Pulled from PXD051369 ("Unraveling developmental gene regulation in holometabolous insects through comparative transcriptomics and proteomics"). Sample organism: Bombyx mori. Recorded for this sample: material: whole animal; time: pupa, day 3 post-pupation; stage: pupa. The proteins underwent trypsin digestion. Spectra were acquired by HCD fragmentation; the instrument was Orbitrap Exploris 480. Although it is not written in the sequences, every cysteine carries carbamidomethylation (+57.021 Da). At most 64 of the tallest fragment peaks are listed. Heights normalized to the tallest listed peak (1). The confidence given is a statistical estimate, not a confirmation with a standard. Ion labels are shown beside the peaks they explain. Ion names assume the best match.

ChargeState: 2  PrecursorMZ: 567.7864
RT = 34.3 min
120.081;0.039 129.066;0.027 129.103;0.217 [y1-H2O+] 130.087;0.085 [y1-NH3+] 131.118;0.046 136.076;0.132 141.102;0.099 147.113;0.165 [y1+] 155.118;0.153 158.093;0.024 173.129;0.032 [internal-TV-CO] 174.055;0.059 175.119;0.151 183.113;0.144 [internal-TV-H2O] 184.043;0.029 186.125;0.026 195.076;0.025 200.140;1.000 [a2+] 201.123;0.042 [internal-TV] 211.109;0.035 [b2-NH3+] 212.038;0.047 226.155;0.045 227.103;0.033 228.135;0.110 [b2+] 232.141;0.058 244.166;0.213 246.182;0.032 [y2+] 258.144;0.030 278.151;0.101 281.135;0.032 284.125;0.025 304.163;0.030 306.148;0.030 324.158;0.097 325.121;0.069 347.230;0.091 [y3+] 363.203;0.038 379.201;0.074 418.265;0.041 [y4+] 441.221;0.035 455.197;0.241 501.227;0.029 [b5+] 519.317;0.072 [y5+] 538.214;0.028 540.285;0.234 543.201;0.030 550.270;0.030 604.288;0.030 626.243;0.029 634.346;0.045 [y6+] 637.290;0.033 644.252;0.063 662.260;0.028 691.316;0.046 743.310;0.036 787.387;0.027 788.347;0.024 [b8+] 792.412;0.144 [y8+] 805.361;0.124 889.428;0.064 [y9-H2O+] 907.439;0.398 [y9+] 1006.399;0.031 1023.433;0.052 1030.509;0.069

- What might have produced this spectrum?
    NIN[Deamidated]GTDTATVK: confident

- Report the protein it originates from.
  Hemolin (A0A8R2M820), residues 6308 to 6318 (not unique: other genes encoding it, 1).

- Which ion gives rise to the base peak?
  At m/z 200.140 the ion is a2+, which denotes the first 2 residues (NI), charge 1+, minus CO.

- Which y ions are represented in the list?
  y1, y2, y3, y4, y5, y6, y8 and y9.

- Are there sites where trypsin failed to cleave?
  No missed cleavages.